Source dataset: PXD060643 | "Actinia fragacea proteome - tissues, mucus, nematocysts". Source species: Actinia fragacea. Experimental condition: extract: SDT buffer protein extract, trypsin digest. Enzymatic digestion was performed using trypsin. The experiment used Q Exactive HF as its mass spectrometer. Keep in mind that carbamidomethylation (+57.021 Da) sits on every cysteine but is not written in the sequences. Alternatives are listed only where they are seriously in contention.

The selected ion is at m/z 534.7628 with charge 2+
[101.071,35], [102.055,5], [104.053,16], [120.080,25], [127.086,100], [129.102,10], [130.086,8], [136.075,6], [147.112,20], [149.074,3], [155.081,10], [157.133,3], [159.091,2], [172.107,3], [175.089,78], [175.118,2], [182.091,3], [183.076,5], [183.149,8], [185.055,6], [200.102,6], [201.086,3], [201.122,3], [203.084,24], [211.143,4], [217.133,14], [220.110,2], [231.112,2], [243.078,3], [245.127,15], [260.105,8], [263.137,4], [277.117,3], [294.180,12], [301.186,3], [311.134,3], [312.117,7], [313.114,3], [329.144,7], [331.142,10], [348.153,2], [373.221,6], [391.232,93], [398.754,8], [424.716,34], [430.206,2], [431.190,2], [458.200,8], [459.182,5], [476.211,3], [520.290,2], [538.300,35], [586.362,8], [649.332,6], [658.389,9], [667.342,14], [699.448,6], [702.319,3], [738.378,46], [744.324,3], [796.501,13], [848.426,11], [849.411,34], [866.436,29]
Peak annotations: 147.112 is y1, 294.180 is y2, 391.232 is y3, 538.300 is y4, 667.342 is y5, 738.378 is y6, 866.436 is y7, 203.084 is b2, 331.142 is b3, 129.102 is y1-H2O, 130.086 is y1-NH3, 373.221 is y3-H2O, 520.290 is y4-H2O, 649.332 is y5-H2O, 848.426 is y7-H2O, 849.411 is y7-NH3, 424.716 is y7-H2O 2+, 175.089 is a2, 172.107 is QA-CO internal, 183.076 is AE-H2O internal, 200.102 is QA internal, 201.086 is AE internal, 217.133 is FP-CO internal, 245.127 is FP internal, 260.105 is MQ internal, 277.117 is EF internal, 311.134 is QAE-H2O internal, 329.144 is QAE internal, 348.153 is AEF internal, 476.211 is QAEF internal, 101.071 is imm Q, 102.055 is imm E, 104.053 is imm M, 120.080 is imm F
Candidates:
#1 AMQAEFPFK - 99%
Mods: none
Monoisotopic mass: 1067.5110 Da
Precursor mass error: +0.0 ppm
Explained intensity: 72%
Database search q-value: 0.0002
Source protein: ZP domain-containing protein-like (LOC116286477, A0A6P8H8V9)
Position in protein: 134-142